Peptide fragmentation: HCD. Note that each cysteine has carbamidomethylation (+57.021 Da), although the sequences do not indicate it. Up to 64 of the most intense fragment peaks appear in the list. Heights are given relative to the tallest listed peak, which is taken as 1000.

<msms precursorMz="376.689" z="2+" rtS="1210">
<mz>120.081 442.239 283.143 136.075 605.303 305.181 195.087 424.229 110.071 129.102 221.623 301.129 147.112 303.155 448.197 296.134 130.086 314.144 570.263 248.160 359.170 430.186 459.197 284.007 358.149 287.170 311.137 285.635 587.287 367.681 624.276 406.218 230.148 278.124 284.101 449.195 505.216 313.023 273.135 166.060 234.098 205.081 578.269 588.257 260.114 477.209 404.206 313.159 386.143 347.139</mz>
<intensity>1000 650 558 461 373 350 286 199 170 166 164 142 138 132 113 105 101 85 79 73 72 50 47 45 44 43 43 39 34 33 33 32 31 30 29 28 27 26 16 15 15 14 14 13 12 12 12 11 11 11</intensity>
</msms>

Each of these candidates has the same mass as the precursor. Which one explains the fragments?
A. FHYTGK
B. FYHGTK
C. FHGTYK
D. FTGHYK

Candidate B: FYHGTK.

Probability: 0.98
Annotation:
147.112	y1
248.160	y2
305.181	y3
442.239	y4
221.623	y4++
605.303	y5
303.155	y5++
311.137	b2
448.197	b3
505.216	b4
129.102	y1-H2O
130.086	y1-NH3
230.148	y2-H2O
287.170	y3-H2O
424.229	y4-H2O
587.287	y5-H2O
430.186	b3-H2O
588.257	b5-H2O
283.143	a2
367.681	precursor-H2O++
195.087	int. HG
273.135	int. YH-CO
278.124	int. HGT-H2O
296.134	int. HGT
301.129	int. YH
358.149	int. YHG
459.197	int. YHGT
110.071	imm H
120.081	imm F
136.075	imm Y